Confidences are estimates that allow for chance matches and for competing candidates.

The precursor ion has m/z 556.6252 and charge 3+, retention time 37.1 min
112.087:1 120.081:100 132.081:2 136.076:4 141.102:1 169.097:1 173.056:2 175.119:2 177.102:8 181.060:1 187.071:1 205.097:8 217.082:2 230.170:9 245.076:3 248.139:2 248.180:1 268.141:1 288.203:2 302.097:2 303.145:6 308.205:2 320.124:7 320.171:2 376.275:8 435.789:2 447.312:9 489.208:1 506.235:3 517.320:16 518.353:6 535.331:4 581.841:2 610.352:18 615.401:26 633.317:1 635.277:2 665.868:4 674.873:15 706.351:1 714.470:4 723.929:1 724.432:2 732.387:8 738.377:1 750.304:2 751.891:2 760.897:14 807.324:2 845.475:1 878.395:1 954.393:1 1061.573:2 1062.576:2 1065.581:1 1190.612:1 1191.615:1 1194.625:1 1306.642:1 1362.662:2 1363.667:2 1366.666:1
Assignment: FGDEGEYRVPAAK(+229.16) (very strong, 99%)
Modified residues: a TMT 6/10/11-plex tag on K13; Formula: C72[13C]4H115N18[15N]O23; Calculated mass: 1666.8518 Da; Cleavages seen: 12 of 12; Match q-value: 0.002; Order taken from the database: none
Identified fragments: 376.275 is y(1) +K(+229.16), 447.312 is y(2) +A, 518.353 is y(3) +A, 615.401 is y(4) +P, 308.205 is y(4)^2, 714.470 is y(5) +V, 435.789 is y(6)^2 +R, 517.320 is y(7)^2 +Y, 581.841 is y(8)^2 +E, 610.352 is y(9)^2 +G, 674.873 is y(10)^2 +E, 732.387 is y(11)^2 +D, 760.897 is y(12)^2 +G, 205.097 is b(2) +FG, 320.124 is b(3) +D, 954.393 is b(8), 665.868 is y(10)-18^2, 751.891 is y(12)-18^2, 177.102 is a(2), 141.102 is int(PA-28), 169.097 is int(PA), 173.056 is int(GD), 187.071 is int(EG), 217.082 is int(DE-28), 245.076 is int(DE), 302.097 is int(GDE), 320.171 is int(YR), 506.235 is int(GEYR), 112.087 is imm(R-17), 120.081 is imm(F), 136.076 is imm(Y), 230.170 is cleaved tag

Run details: Protein cleavage by trypsin.